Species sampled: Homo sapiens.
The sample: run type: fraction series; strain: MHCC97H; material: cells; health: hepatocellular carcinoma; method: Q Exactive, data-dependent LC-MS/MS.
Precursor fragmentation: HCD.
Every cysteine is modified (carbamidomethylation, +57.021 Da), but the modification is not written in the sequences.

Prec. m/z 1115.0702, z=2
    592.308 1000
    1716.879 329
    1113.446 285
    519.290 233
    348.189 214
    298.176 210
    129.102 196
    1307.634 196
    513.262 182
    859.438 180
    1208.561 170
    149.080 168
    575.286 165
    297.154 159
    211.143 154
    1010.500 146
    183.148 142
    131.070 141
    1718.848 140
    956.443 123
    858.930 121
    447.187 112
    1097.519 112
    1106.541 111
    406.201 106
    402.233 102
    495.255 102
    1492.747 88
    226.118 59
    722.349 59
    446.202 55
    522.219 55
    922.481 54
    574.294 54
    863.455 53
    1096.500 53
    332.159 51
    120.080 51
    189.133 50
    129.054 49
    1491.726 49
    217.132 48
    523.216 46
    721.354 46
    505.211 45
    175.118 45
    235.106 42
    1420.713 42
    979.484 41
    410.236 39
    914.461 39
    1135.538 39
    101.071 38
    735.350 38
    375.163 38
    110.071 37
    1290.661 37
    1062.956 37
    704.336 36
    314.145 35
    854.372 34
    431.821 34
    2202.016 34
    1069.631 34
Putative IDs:
  PLSSQPQAIVTEDKTDISSGR (99%)
Monoisotopic mass: 2228.1285 Da; Error: -1.2 ppm; Cleavages seen: 12 of 20; From protein: DNA mismatch repair protein Mlh1 (MLH1, P40692); Protein positions: 403-423; Residues the ladder does not order: P1-L2, S4-Q5, P6-Q7, T11-D13, T15-D16, S18-G20
Matched peaks: immonium Q at 101.071, y1 at 175.118, a2 at 183.148, b2 at 211.143, internal QP at 226.118, internal PQA at 297.154, b3 at 298.176, y4 at 406.201, internal PQAI at 410.236, b5-H2O at 495.255, b5 at 513.262, y5 at 519.290, b6-H2O at 592.308, b7-NH3 at 721.354, y7 at 735.350, y16++ at 858.930, y16++ isotope at 859.438, y8 at 863.455, y17-NH3++ at 914.461, b9 at 922.481, parent-NH3++ at 1106.541, y11 at 1208.561, y12 at 1307.634, y13 at 1420.713, y14 at 1491.726, y16 at 1716.879